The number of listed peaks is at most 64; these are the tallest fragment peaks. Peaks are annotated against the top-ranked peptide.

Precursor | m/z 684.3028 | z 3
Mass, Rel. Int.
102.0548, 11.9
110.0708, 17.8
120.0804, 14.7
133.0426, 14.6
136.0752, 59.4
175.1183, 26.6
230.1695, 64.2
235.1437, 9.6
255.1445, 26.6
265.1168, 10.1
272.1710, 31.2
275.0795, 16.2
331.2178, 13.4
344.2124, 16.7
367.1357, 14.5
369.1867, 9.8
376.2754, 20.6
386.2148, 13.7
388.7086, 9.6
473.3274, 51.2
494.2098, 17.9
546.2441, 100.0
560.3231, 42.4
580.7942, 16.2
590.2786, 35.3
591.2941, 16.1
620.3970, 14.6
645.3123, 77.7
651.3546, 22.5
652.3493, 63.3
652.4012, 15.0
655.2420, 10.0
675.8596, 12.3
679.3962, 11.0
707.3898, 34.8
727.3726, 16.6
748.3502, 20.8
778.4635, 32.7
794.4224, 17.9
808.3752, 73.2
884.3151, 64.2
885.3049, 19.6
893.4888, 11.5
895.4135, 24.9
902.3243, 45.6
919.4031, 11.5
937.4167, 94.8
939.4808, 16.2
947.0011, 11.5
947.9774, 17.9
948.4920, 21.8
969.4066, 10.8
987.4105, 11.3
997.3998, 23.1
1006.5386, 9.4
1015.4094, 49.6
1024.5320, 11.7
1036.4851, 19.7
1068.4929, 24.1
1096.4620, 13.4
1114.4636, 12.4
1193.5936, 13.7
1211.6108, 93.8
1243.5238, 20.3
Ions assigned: y_1 +R 175.1183 | y_2 +P 272.1710 | y_3 +N 386.2148 | y_4 +C(cam) 546.2441 | y_5 +V 645.3123 | y_6 +Y 808.3752 | y_7 +E 937.4167 | y_8 +V 1036.4851 | b_7 902.3243 | b_8 +L 1015.4094 | b_10 +VE 1243.5238 | y_2-NH3 255.1445 | y_3-NH3 369.1867 | y_7-H2O 919.4031 | b_5-H2O 655.2420 | b_7-H2O 884.3151 | b_7-NH3 885.3049 | b_8-H2O 997.3998 | b_9-H2O 1096.4620 | a_1 102.0548 | a_8 987.4105 | internal-C(cam)N 275.0795 | internal-HND 367.1357 | imm. H 110.0708 | imm. C(cam) 133.0426 | imm. Y 136.0752
Assignment: ENYEHNDLVEYVC(cam)NPR
Estimated confidence: near certain
Formula: C87H127N25O31S
Monoisotopic mass: 2049.8851 Da
Precursor mass error: +0.7 ppm
Explained intensity: 50%
Cleavages seen: 9 of 15
Protein match: Sushi domain-containing protein (CFH, A0ABI7ZF47)
Protein positions: 646-661
Protein's organism: Felis catus

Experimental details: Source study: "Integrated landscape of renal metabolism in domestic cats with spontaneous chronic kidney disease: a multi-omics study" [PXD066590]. The specimen is from Felis catus. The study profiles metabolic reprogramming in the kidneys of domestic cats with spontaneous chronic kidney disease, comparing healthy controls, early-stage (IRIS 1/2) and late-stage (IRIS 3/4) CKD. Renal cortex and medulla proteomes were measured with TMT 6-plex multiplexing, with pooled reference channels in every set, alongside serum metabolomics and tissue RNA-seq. The sample: material: kidney medulla. Digestion protease: trypsin. The peptides were measured on Orbitrap Fusion Lumos.